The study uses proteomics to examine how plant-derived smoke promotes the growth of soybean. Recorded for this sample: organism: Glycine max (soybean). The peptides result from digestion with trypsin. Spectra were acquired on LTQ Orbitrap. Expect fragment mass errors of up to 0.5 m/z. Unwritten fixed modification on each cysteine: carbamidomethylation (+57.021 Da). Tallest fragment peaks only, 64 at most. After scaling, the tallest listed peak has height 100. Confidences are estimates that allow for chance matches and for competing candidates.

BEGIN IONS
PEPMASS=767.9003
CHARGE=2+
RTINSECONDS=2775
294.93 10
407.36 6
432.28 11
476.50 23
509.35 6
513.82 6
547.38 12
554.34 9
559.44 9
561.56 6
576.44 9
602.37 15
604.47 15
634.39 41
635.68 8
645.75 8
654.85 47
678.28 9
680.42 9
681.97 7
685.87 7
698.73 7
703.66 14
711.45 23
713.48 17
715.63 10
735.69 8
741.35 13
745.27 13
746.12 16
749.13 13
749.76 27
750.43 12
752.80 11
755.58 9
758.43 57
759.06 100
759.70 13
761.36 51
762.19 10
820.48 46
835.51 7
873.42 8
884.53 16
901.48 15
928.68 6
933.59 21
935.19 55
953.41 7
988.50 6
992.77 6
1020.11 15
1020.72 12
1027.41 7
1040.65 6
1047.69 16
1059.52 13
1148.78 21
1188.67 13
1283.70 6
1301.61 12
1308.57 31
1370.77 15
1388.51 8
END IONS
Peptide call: ILCTNLWSAELSK
How sure: tentative
Also possible: IICTNLWSAELSK - tentative
Mass alone cannot separate the I and L versions.
Observed mass: 1533.786 Da
What each peak is (best match): 476.50 (y4); 547.38 (y5); 602.37 (b5); 634.39 (y6); 654.85 (y11(2+)); 711.45 (y12(2+)); 715.63 (b6); 759.06 (precursor-H2O(2+)); 820.48 (y7); 873.42 (a7); 884.53 (b7-NH3); 901.48 (b7); 933.59 (y8); 988.50 (b8); 1047.69 (y9); 1059.52 (b9); 1148.78 (y10); 1188.67 (b10); 1283.70 (b11-H2O); 1301.61 (b11); 1308.57 (y11); 1370.77 (b12-H2O); 1388.51 (b12)